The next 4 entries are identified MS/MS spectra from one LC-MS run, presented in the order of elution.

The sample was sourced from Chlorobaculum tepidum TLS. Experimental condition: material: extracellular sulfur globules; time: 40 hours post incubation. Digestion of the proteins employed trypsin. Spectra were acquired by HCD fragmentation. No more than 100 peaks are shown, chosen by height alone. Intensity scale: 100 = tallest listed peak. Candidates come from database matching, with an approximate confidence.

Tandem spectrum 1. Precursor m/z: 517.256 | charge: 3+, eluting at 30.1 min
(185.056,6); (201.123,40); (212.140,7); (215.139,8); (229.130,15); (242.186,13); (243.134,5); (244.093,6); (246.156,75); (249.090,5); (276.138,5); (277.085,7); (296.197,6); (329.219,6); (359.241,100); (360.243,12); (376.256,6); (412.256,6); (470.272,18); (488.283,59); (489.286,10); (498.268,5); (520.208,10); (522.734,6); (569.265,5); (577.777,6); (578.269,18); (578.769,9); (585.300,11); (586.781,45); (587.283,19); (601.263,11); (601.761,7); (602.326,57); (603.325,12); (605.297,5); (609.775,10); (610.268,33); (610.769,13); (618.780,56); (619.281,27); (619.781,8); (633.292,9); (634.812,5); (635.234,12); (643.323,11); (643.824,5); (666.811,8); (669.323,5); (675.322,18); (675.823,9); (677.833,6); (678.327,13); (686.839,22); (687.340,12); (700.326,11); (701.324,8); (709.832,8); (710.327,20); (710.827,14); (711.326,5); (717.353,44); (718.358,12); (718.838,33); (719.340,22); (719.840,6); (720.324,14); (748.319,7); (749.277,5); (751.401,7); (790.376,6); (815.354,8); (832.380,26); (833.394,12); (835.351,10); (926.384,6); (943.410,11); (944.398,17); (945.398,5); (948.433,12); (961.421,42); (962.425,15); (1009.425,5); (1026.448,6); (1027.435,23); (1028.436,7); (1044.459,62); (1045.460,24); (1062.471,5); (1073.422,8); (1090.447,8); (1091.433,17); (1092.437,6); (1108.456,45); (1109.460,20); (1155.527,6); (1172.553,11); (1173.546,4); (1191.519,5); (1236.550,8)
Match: LSIKM[Oxidation]EDDNEIAR
Certainty: 99%
Peak annotations: 359.241 y3 | 246.156 y2 | 1044.459 b9-H2O | 488.283 y4 | 602.326 y5 | 618.780 y10 2+ | 586.781 y10-CH4SO 2+ | 1108.456 y9 | 717.353 y6 | 961.421 y8 | 201.123 b2 | 718.838 y12 2+ | 610.268 y10-NH3 2+ | 619.281 y10 2+ isotope | 832.380 y7 | 1045.460 b9-H2O isotope | 719.340 y12 2+ isotope | 686.839 y12-CH4SO 2+ | 1109.460 y9 isotope | 710.327 y12-NH3 2+ | 587.283 y10-CH4SO 2+ isotope | 470.272 y4-H2O | 675.322 y11 2+ | 944.398 y8-NH3 | 1091.433 y9-NH3 | 229.130 y2-NH3 | 962.425 y8 isotope | 710.827 y12-NH3 2+ isotope | 610.769 y10-NH3 2+ isotope | 242.186 int IK | 360.243 y3 isotope | 603.325 y5 isotope | 687.340 y12-CH4SO 2+ isotope | 948.433 b8 | 718.358 y6 isotope | 943.410 y8-H2O | 643.323 y11-CH4SO 2+ | 585.300 y5-NH3 | 1172.553 y10-CH4SO | 700.326 y6-NH3 | 489.286 y4 isotope | 520.208 int KM[Oxidation]ED | 609.775 y10-H2O 2+ | 675.823 y11 2+ isotope | 701.324 y6-NH3 isotope | 709.832 y12-H2O 2+ | 215.139 int EI-CO | 1236.550 y10 | 666.811 y11-NH3 2+ | 1090.447 y9-H2O | 815.354 y7-NH3 | 619.781 y10 2+ 2nd isotope | 277.085 int M[Oxidation]E | 329.219 int SIK | 522.734 b9-H2O 2+ | 296.197 b3-H2O | 719.840 y12 2+ 2nd isotope | 1092.437 y9-NH3 isotope | 244.093 int NE | 643.824 y11-CH4SO 2+ isotope | 1062.471 b9 | 243.134 int EI | 945.398 y8-NH3 isotope | 276.138 int KM[Oxidation] | 249.090 int M[Oxidation]E-CO | 711.326 y12-NH3 2+ 2nd isotope | 1191.519 b10 | 1173.546 y10-CH4SO isotope

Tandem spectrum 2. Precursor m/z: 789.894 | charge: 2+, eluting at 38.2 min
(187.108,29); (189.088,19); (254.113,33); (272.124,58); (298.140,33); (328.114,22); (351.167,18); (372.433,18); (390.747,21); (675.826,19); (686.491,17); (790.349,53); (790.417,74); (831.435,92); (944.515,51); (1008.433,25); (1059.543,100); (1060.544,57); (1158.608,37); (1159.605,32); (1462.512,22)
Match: STTMVDISQEALQR
Certainty: 90%
Peak annotations: 1059.543 y9 | 831.435 y7 | 272.124 b3-H2O | 1060.544 y9 isotope | 944.515 y8 | 1158.608 y10 | 1159.605 y10 isotope | 189.088 b2

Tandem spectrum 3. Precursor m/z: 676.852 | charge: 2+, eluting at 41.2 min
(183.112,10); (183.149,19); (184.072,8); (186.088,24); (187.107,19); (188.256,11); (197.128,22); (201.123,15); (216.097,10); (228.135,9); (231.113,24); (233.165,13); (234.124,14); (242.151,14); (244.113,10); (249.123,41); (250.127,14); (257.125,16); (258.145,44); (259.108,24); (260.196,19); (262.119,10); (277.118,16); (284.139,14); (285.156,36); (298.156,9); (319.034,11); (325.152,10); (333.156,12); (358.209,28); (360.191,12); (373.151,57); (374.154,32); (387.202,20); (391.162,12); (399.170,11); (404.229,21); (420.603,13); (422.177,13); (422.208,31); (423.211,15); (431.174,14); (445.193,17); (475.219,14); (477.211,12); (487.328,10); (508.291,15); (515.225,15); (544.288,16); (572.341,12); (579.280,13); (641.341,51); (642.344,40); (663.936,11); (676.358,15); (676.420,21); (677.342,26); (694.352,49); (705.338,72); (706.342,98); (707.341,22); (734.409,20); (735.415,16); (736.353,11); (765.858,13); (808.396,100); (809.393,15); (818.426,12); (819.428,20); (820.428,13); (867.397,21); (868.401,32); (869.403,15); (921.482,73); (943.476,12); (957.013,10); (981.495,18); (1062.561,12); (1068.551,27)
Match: LGNFINGELYGR
Certainty: 90%
Peak annotations: 808.396 y7 | 921.482 y8 | 641.341 b6-H2O | 694.352 y6 | 642.344 b6-H2O isotope | 285.156 b3 | 1068.551 y9 | 809.393 y7 isotope | 508.291 y4
Further peaks fit a co-eluting peptide: EFNAALPWM[Oxidation]QK, charge 2, m/z 675.83; its peaks: 277.118 b2 | 391.162 b3 | 422.208 y3 | 705.338 y5 | 818.426 y6

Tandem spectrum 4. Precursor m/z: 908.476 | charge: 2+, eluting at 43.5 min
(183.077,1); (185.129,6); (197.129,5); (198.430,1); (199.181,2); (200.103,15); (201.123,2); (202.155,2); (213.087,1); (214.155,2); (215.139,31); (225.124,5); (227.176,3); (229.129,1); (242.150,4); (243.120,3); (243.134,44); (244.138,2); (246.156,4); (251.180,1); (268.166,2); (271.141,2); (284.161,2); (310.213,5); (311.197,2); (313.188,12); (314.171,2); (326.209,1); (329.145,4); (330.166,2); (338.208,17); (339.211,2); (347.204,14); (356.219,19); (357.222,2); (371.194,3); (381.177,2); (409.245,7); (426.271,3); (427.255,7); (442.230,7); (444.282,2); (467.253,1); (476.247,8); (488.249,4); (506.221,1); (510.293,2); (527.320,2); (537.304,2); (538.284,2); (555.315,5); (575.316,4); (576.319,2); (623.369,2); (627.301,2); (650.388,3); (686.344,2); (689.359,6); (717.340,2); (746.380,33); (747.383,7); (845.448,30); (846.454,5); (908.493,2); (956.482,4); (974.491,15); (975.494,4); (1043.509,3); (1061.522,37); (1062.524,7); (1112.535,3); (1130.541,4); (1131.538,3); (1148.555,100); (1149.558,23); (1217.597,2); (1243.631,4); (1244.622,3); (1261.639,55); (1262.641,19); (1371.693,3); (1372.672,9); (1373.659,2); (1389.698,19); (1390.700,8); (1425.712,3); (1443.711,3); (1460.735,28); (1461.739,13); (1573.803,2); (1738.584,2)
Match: ELIAQLSSEVGNVETAR
Certainty: 99%
Peak annotations: 1148.555 y11 | 1261.639 y12 | 243.134 b2 | 1061.522 y10 | 746.380 y7 | 215.139 a2 | 845.448 y8 | 1460.735 y14 | 1149.558 y11 isotope | 356.219 b3 | 1389.698 y13 | 1262.641 y12 isotope | 338.208 b3-H2O | 974.491 y9 | 200.103 int AQ | 347.204 y3 | 1461.739 y14 isotope | 313.188 int IAQ | 1372.672 y13-NH3 | 1390.700 y13 isotope | 476.247 y4 | 1062.524 y10 isotope | 409.245 b4-H2O | 747.383 y7 isotope | 427.255 b4 | 185.129 int IA | 689.359 y6 | 555.315 b5 | 846.454 y8 isotope | 225.124 b2-H2O | 1130.541 y11-H2O | 975.494 y9 isotope | 575.316 y5 | 242.150 int QL | 956.482 y9-H2O | 246.156 y2 | 1243.631 y12-H2O | 426.271 int LIAQ | 227.176 int LI | 1443.711 y14-NH3 | 1371.693 y13-H2O | 1043.509 y10-H2O | 1131.538 y11-H2O isotope | 650.388 b6-H2O | 271.141 int VGN | 686.344 y13-H2O 2+ | 527.320 a5 | 214.155 int QL-CO | 537.304 b5-H2O | 576.319 y5 isotope | 357.222 b3 isotope | 538.284 b5-NH3 | 199.181 int LI-CO | 339.211 b3-H2O isotope | 201.123 int LS | 244.138 b2 isotope | 330.166 int VET | 229.129 y2-NH3